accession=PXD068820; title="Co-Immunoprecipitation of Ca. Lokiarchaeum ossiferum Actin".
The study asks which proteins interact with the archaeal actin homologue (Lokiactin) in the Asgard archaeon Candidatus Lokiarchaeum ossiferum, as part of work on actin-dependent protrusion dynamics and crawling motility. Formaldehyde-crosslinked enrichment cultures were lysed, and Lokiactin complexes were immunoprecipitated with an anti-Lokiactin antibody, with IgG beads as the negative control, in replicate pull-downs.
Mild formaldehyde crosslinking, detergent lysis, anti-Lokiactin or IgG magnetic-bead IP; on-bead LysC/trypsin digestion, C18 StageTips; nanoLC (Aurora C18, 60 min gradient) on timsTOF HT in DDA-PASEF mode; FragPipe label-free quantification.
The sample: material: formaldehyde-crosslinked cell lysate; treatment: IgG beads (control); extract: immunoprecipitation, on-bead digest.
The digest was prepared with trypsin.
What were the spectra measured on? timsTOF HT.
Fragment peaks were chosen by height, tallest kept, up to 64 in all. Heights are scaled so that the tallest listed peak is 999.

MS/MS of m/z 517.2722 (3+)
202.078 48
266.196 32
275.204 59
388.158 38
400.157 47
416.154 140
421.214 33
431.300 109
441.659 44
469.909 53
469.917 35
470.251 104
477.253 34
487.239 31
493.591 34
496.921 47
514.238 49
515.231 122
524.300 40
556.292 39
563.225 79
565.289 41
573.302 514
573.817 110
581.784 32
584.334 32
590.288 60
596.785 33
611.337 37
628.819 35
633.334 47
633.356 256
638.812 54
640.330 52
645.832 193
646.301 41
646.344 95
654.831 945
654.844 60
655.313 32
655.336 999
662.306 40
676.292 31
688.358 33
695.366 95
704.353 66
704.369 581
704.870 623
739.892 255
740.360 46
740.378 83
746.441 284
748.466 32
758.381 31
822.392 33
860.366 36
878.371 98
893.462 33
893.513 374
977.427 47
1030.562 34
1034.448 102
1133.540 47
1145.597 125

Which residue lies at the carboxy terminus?
Lysine, i.e. K.

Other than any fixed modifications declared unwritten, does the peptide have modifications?
Affirmative: deamidation on N5.

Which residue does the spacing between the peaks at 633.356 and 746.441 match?
The spacing comes out at 113.085. That corresponds to leucine or isoleucine (L/I), residue mass 113.084.

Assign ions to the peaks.
275.204 = y2 +KK, 431.300 = y4 +GV, 633.356 = y6 +SD, 746.441 = y7 +I, 893.513 = y8 +F, 1030.562 = y9 +H, 1145.597 = y10 +N(+0.98), 573.302 = y10^2, 654.831 = y11^2 +Y, 704.369 = y12^2 +V, 469.917 = y12^3, 739.892 = y13^2 +A, 493.591 = y13^3, 645.832 = y11-18^2, 695.366 = y12-18^2, 416.154 = internal YN(+0.98)H, 563.225 = internal YN(+0.98)HF, 655.336 = y11^2 isotope, 704.870 = y12^2 isotope

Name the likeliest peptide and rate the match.
  AAVYN(+0.98)HFISDGVKK: firm, 98%